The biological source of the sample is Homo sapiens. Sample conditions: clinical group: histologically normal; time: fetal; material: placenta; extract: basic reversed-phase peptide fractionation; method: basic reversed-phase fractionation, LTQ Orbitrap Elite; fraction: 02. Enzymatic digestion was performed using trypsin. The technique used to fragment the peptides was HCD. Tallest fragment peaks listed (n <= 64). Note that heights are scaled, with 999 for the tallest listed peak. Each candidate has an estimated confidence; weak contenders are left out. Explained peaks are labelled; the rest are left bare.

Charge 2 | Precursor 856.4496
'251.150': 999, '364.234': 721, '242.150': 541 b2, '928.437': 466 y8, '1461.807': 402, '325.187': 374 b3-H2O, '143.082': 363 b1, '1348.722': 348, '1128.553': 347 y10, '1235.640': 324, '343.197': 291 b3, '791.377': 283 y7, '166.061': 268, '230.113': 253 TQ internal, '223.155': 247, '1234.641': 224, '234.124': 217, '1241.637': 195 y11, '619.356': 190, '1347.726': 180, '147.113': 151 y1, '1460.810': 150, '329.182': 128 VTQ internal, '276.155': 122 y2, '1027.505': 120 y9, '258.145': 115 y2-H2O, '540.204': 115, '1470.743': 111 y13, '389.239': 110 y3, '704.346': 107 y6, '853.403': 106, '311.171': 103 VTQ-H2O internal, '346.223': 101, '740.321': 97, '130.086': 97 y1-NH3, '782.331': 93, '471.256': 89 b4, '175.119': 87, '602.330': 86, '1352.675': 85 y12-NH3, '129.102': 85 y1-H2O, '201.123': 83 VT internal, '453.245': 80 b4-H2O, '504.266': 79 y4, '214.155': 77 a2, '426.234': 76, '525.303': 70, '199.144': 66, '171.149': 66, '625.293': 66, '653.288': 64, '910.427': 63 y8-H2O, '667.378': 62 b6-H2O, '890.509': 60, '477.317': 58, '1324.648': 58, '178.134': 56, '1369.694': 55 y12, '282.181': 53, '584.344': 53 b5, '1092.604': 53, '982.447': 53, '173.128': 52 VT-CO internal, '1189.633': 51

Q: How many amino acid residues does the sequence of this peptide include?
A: Number of residues: 15.

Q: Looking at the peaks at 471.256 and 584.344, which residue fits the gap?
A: The distance between the peaks is 113.088, which fits the residue mass of leucine or isoleucine (L/I), 113.084.

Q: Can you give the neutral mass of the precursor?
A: By the relation M = (m/z − 1.00728) × 2, M is 1710.885 Da.

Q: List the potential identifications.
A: [+43.0058]-VVTQITVHSAEDLEK [0.99]

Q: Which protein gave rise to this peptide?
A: Calpain-6 (CAPN6, Q9Y6Q1), residues 516 to 530.